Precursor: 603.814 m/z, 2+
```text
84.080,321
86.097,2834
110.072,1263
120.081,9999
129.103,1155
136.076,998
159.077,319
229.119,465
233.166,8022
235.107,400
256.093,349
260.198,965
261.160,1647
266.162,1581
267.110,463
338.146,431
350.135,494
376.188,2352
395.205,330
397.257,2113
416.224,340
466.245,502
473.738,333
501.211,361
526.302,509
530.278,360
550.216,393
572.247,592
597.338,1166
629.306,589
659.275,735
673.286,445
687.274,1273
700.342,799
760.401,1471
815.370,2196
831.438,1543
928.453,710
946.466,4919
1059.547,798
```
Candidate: FLDAYAEHKL [99%]
Mods: none
Share of listed intensity explained: 84%
Cleavages seen: 8 of 9
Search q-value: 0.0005
Source protein: Lysosomal acid glucosylceramidase (GBA1, P04062)
Protein's organism: Homo sapiens
Precursor neutral mass: 1205.613 Da
Order taken from the database: K9-L10
Assigned peaks:
84.08: imm. K-17
86.10: imm. L/I
110.07: imm. H
120.08: imm. F
136.08: imm. Y
229.12: int. LD
233.17: a2
235.11: int. AY
260.20: y2
261.16: b2
266.16: int. HK
267.11: int. EH
338.15: int. AEH
350.14: int. DAY
376.19: b3
395.21: int. EHK
397.26: y3
416.22: y7^2
466.25: int. AEHK
473.74: y8^2
501.21: int. YAEH
526.30: y4
530.28: y9^2
597.34: y5
760.40: y6
831.44: y7
928.45: y8-18
946.47: y8
1059.55: y9

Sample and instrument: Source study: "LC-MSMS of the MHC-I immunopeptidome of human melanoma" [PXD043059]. The specimen is from Homo sapiens. The spectra come from peptides that were not subjected to protease digestion. Data acquired on orbitrap.